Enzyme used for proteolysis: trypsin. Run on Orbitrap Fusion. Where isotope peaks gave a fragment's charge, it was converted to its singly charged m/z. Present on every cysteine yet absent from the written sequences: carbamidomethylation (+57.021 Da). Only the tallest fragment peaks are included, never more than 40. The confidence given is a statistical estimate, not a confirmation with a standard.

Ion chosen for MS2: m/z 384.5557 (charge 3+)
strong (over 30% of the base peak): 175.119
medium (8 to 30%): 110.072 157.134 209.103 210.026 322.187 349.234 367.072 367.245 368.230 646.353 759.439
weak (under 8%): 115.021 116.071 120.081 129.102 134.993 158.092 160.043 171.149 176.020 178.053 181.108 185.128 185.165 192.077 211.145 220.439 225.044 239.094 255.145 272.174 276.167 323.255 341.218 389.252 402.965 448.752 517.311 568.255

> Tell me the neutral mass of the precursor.
The calculation (m/z − 1.00728) × 3 returns 1150.645 Da.

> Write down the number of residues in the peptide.
10 residues.

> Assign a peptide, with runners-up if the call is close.
ALAHIEQLTR (99%)

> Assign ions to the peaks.
imm. H 110.072
a_2+ 157.134
y_1-NH3+ 158.092
y_1+ 175.119
internal AH-CO 181.108
b_2+ 185.128
internal AH 209.103
y_2+ 276.167
internal LAH 322.187
y_3+ 389.252
y_7++ 448.752
y_4+ 517.311
y_5+ 646.353
y_6+ 759.439

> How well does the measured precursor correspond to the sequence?
From the calculated m/z, 384.5559, an error of -0.5 ppm follows.

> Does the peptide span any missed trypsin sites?
Missed sites: 0.